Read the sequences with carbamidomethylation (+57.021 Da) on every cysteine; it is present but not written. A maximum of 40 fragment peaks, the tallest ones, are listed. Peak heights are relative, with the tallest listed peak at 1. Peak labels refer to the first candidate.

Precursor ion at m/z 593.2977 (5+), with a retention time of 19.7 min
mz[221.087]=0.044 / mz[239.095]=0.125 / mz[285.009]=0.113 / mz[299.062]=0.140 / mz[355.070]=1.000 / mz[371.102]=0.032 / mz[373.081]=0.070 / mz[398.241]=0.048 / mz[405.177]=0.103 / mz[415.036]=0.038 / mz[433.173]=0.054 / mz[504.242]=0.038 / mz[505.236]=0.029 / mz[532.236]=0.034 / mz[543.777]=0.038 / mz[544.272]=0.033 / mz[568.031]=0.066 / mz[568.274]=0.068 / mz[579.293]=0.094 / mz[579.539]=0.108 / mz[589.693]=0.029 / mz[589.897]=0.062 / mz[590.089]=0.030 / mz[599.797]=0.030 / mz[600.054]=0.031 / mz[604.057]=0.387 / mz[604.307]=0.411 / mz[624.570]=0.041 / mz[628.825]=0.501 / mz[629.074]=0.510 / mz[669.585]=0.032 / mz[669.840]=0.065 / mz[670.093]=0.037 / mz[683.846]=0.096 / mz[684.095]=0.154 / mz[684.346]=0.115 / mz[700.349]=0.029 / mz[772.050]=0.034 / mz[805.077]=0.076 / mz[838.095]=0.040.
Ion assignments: 505.236 -> y(4), 700.349 -> y(11)²⁺, 772.050 -> y(19)³⁺, 805.077 -> y(20)³⁺ +V, 838.095 -> y(21)³⁺ +V, 433.173 -> b(4)-H2O, 532.236 -> b(5)-H2O, 589.693 -> precursor-H2O⁵⁺, 589.897 -> precursor-H2O⁵⁺ isotope
Best hit: ETGYVVERPSTTKDKHKEEDKNSER - about even

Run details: The specimen is from Homo sapiens. Sample conditions: strain: HEK293T; material: cells. Proteolysis: trypsin. Fragmentation = HCD.